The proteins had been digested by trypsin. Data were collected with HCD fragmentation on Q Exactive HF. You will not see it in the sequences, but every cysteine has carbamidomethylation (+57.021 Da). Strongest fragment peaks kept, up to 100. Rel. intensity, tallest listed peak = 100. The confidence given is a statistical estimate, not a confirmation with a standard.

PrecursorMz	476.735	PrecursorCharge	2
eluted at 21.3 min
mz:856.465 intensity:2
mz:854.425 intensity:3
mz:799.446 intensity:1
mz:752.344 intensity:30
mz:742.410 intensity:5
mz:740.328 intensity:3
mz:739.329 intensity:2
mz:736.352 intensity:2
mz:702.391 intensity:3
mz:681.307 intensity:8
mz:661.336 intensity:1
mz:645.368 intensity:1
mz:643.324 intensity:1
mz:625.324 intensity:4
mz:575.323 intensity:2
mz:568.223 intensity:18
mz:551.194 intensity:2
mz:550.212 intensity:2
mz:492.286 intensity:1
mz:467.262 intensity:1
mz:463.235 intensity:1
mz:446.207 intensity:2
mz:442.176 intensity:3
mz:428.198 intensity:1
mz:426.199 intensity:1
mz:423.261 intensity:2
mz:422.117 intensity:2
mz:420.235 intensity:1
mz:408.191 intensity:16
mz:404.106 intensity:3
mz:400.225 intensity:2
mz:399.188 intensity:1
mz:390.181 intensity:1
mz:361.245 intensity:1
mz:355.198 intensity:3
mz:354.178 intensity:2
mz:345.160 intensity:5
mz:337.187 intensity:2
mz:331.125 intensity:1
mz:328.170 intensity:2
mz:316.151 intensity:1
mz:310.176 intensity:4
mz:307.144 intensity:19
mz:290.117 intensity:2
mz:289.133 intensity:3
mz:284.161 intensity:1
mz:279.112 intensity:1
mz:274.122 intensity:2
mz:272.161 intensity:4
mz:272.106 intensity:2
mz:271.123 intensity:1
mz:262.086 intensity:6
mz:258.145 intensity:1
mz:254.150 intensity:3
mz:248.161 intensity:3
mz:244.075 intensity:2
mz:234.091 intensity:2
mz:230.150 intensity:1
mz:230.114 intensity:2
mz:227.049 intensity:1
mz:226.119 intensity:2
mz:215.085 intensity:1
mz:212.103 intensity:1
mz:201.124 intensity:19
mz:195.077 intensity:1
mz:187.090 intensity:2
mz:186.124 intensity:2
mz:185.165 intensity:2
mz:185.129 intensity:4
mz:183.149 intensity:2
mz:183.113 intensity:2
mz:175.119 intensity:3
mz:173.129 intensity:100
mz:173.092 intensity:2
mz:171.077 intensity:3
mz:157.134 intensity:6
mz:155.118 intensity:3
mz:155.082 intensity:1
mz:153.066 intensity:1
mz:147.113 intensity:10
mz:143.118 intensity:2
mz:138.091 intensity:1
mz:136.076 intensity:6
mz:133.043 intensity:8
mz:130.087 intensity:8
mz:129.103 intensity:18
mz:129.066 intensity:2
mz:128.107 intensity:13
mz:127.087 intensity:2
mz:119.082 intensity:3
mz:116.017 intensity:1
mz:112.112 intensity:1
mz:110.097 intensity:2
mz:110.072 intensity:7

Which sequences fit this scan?
1. TVALCTCK, probability 99%

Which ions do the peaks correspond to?
ion	m/z
a2	173.129
y6	752.344
y2	307.144
b2	201.124
y4	568.223
y1-H2O	129.103
y3	408.191
y1	147.113
y5	681.307
y1-NH3	130.087
imm C(cam)	133.043
int. CT	262.086
int. AL-CO	157.134
int. ALC	345.160
b3	272.161
int. AL	185.129
y2-H2O	289.133
int. CTC-H2O	404.106
b3-H2O	254.150
int. CTC	422.117
int. CT-CO	234.091
y4-H2O	550.212
b2-H2O	183.113
y2-NH3	290.117
int. ALCT	446.207
int. LC	274.122
y4-NH3	551.194
int. CT-H2O	244.075
y3-H2O	390.181